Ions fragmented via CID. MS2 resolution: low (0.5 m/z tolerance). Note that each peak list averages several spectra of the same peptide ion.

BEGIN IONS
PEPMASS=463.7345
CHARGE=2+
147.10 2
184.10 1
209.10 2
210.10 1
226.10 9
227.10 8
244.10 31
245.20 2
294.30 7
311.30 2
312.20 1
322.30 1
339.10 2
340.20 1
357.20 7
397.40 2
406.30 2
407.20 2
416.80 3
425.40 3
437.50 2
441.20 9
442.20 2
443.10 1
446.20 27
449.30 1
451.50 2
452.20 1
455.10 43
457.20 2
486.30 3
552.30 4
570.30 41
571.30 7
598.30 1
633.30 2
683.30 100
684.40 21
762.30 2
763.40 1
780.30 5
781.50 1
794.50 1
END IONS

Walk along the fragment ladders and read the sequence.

The precursor sits at m/z 463.7345 with charge 2+, so the neutral mass is 925.454 Da.

With water plus a proton (19.018) as the starting point, the y ladder from the C-terminus reads:
y2 294.30: +275.28 = a gap that fits F + K/Q, or K/Q + M(+15.99) (order open)
y3 441.20: +146.90 = F
y4 570.30: +129.10 = E
y5 683.30: +113.00 = L/I
How far from the last y ion to MH+? 243.16 = a gap that fits D + K/Q, or E + N, or G + W, or R + S (order open)

b-ion ladder, read starting at the N-terminus, from a single proton (1.007):
b2 244.10: +243.09 = a gap that fits D + K/Q, or E + N, or G + W, or R + S (order open)
b3 357.20: +113.10 = L/I
b4 486.30: +129.10 = E
b5 633.30: +147.00 = F
b6 780.30: +147.00 = F
Beyond the last b ion, up to the whole peptide (MH+, less water): 128.15 = K/Q

These singly charged ions give only part of the sequence: <243.09>LEFF(K/Q). Any L could be I.

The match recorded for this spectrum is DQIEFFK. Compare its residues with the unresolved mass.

DQ weighs 243.086, for the gap of 243.09.
Total: 925.455 Da calculated, 925.454 Da from the precursor.

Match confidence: secure
Marked peaks:
ion	m/z
y5	683.30
prec-H2O^2	455.10
y4	570.30
b2	244.10
y5 M+1	684.40
b2-H2O	226.10
y3	441.20
y4 M+1	571.30
b3	357.20
y2	294.30
b6	780.30
y4-H2O	552.30
b4	486.30
b6-H2O	762.30
y6-H2O^2	397.40
b5	633.30
y3 M+1	442.20